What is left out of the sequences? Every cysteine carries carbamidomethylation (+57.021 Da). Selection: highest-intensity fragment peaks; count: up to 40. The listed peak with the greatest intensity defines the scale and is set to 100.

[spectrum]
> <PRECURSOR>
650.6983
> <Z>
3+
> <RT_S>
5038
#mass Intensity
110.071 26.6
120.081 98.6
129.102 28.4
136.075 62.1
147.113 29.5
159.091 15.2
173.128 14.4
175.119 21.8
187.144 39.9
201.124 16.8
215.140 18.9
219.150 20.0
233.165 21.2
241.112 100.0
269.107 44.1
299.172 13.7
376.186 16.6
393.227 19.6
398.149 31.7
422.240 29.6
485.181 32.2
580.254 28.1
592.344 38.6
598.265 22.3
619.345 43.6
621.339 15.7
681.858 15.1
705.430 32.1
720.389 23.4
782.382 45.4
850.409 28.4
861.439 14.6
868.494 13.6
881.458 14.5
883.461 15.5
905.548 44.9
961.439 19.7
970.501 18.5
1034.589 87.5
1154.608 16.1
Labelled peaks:
147.113 → y1+ +K
619.345 → y5+
720.389 → y6+ +T
883.461 → y7+ +Y
970.501 → y8+ +S
1154.608 → y10+ +AL
681.858 → y12++ +HA
215.140 → b2+ +LT
129.102 → y1-H2O+
187.144 → a2+
376.186 → int VEF
393.227 → int LHAA
110.071 → immonium H
120.081 → immonium F
136.075 → immonium Y
Leading candidate: LTFLLHAALSYTPVEFK
Estimated confidence: 0.99
Other candidates: none
Modifications: none
Elemental formula: C95H144N20O24

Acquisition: Organism of origin: Mus musculus. The study asks how loss of TNFα in muscle affects myoblast differentiation and which proteins in the TNFα pathway change. Primary myoblasts from floxed control and TNFα conditional knockout mice were differentiated for 2 days, and their nuclear and cytoplasmic proteins were profiled separately. Enzymatic digestion was performed using trypsin. Mass spectrometer: Orbitrap Exploris 480. Fragmentation method: HCD.